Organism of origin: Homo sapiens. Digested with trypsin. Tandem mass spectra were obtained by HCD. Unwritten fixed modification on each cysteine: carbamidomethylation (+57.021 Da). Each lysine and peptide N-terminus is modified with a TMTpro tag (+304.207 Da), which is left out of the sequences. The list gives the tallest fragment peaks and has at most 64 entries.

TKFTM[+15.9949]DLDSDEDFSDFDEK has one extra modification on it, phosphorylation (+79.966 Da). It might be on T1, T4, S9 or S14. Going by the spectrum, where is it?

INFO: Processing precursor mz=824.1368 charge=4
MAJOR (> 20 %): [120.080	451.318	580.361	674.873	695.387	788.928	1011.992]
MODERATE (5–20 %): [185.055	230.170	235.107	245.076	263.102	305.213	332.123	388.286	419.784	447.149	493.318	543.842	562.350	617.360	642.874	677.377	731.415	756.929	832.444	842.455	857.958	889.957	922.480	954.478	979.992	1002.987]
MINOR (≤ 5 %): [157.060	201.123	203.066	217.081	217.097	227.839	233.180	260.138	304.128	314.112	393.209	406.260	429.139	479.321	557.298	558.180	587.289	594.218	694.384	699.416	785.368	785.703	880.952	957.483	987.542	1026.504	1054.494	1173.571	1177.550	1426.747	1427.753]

S14 bears the modification, and the peptide is TKFTM[+15.9949]DLDSDEDFS[+79.9663]DFDEK. For b10++ at 889.957, b11++ at 954.478 and b12++ at 1011.992, S14 gives a match and placement on S9 gives none. Localization to S14 is in line with b6++ at 674.873, b8++ at 788.928 and b12++ at 1011.992; localization to T4 is not. b6++ at 674.873, b8++ at 788.928 and b12++ at 1011.992 will fit S14 but will not fit T1.

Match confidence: firm
Fragment assignments:
m/z 120.080: immonium F
m/z 185.055: internal DS-H2O
m/z 203.066: internal DS
m/z 217.081: internal DE-CO
m/z 235.107: internal DF-CO
m/z 245.076: internal DE
m/z 263.102: internal DF
m/z 305.213: whole tag
m/z 406.260: b1
m/z 419.784: b2++
m/z 451.318: y1
m/z 493.318: b3++
m/z 543.842: b4++
m/z 562.350: y2-H2O
m/z 580.361: y2
m/z 587.289: y7-H3PO4++
m/z 617.360: b5++
m/z 674.873: b6++
m/z 677.377: y3-H2O
m/z 695.387: y3
m/z 731.415: b7++
m/z 788.928: b8++
m/z 832.444: b9++
m/z 842.455: y4
m/z 880.952: b10-H2O++
m/z 889.957: b10++
m/z 954.478: b11++
m/z 957.483: y5
m/z 1002.987: b12-H2O++
m/z 1011.992: b12++
m/z 1026.504: y6-H3PO4
m/z 1173.571: y7-H3PO4
m/z 1177.550: b15-H3PO4++